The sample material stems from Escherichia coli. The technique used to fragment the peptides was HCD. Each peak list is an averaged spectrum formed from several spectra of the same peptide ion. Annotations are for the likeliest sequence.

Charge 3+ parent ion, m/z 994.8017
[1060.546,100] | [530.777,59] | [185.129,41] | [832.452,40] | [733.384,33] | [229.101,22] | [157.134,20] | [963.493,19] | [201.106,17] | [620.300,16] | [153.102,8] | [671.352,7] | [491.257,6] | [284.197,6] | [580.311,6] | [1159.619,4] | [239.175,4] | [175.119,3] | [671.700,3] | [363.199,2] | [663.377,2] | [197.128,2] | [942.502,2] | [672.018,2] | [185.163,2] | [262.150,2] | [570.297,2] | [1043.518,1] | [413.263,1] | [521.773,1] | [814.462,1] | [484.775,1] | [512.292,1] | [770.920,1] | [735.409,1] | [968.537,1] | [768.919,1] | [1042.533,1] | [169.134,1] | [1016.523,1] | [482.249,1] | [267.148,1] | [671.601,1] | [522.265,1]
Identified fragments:
y1+ 175.119
y2+ 262.150
y3+ 363.199
y4+ 491.257
y5+ 620.300
y6+ 733.384
y7+ 832.452
y8+ 963.493
y8++ 482.249
y9+ 1060.546
y9++ 530.777
y10+ 1159.619
y10++ 580.311
y9-H2O+ 1042.533
y9-NH3+ 1043.518
y9-H2O++ 521.773
y9-NH3++ 522.265
int(AL-CO) 157.134
int(VP-CO) 169.134
int(AL) 185.129
int(VP) 197.128
int(PM-CO) 201.106
int(PM) 229.101
int(ALV) 284.197
int(PMVIE) 570.297
Proposed sequence: MSYSGERDNFAPHM[Oxidation]ALVPMVIEQTSR
How sure: 0.50
Runners-up: M[Oxidation]SYSGERDNFAPHMALVPMVIEQTSR - 0.40
The peaks do not settle the modification site.
Organism: Escherichia coli